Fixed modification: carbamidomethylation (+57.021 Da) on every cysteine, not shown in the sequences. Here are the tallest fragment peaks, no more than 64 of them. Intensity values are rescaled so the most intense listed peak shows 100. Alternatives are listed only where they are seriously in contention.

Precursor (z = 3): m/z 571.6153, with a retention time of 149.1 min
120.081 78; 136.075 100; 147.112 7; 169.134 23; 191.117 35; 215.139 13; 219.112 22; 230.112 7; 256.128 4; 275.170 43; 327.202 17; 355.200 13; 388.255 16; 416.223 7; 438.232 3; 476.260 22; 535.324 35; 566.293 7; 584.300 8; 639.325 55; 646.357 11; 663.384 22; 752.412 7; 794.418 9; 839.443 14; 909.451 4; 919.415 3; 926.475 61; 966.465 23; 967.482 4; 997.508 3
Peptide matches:
- TGPVTQYGDMQFIGAK (99%)
Modifications: none
Calculated mass: 1711.8240 Da
Precursor mass error: +0.1 ppm
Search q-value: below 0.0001
Source protein: Branched-chain amino acids ABC transporter-periplasmic leucine binding subunit (livK, Q88NR4)
Position in protein: 35-50
Species: Pseudomonas putida
Neutral mass: 1711.824 Da
Marked peaks:
| m/z | ion |
|---|---|
| 120.081 | immonium F |
| 136.075 | immonium Y |
| 147.112 | y1 |
| 230.112 | int. TQ |
| 256.128 | b3 |
| 275.170 | y3 |
| 327.202 | a4 |
| 355.200 | b4 |
| 388.255 | y4 |
| 438.232 | b5-18 |
| 535.324 | y5 |
| 566.293 | b6-18 |
| 584.300 | b6 |
| 646.357 | y6-17 |
| 663.384 | y6 |
| 794.418 | y7 |
| 909.451 | y8 |
| 919.415 | b9 |
| 966.465 | y9 |

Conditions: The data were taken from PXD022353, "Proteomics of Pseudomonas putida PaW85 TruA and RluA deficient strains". The analysed material came from Pseudomonas putida KT2440. Recorded for this sample: strain: PaW85 (KT2440 isogenic); material: whole cells; genotype: truA deletion; medium: M9 glucose + casamino acids; time: mid-log phase. Digestion protease: trypsin. Measurements were performed with LTQ Orbitrap XL as the instrument.